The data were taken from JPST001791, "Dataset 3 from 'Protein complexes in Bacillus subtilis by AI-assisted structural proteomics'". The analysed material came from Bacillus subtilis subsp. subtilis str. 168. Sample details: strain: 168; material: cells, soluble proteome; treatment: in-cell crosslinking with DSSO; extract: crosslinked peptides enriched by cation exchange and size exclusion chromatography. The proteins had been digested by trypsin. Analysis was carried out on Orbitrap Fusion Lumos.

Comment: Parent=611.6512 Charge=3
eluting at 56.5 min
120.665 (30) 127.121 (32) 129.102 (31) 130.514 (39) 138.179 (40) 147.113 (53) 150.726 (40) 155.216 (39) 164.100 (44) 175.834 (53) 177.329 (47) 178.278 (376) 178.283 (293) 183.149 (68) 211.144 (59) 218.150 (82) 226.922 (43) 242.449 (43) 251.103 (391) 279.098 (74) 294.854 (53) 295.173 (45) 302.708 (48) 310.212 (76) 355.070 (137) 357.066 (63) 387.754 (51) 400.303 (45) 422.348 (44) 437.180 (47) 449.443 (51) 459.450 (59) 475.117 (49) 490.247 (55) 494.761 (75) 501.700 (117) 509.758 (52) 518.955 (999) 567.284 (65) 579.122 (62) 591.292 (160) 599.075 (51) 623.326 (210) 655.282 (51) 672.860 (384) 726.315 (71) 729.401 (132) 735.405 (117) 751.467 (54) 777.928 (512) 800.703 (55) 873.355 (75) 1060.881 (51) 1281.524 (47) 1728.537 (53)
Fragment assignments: 129.102 (y(1)-H2O); 147.113 (y(1)); 218.150 (y(2)); 251.103 (a(2)); 279.098 (b(2)); 310.212 (internal PLV); 509.758 (y(9)²⁺); 518.955 (y(14)³⁺); 623.326 (y(11)²⁺); 672.860 (y(12)²⁺); 729.401 (y(13)²⁺); 777.928 (y(14)²⁺)
Putative IDs: {"DYPLVINGERVETEAK": "90%"}
Modified residues: none
Calculated monoisotopic mass: 1831.9316 Da
Cleavages seen: 7 of 15
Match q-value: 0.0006
From protein: 1-pyrroline-5-carboxylate dehydrogenase 2 (putC, P94391)
Protein's organism: Bacillus subtilis
Neutral mass: 1831.932 Da